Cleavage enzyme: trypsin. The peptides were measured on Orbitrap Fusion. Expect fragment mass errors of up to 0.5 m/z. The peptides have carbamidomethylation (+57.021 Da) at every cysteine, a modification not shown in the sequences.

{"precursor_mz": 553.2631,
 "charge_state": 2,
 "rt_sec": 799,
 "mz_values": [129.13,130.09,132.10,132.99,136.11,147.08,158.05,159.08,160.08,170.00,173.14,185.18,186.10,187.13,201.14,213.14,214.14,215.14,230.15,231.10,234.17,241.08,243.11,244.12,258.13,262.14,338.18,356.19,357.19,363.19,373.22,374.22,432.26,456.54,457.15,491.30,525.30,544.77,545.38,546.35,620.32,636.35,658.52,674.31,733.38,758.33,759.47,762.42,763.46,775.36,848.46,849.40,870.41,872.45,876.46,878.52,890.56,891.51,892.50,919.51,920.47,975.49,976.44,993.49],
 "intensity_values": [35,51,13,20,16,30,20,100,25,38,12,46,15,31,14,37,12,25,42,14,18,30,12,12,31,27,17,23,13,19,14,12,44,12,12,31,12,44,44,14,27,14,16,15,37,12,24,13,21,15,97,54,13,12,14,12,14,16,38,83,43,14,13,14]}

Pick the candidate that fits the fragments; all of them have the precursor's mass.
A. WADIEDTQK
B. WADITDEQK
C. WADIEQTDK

C: WADIEQTDK.

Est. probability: 99%
Fragment annotation:
m/z 129.13: y1-H2O
m/z 147.08: y1
m/z 230.15: a2
m/z 244.12: y2-H2O
m/z 258.13: b2
m/z 262.14: y2
m/z 363.19: y3
m/z 373.22: b3
m/z 491.30: y4
m/z 620.32: y5
m/z 733.38: y6
m/z 848.46: y7
m/z 849.40: y7 M+1
m/z 919.51: y8
m/z 920.47: y8 M+1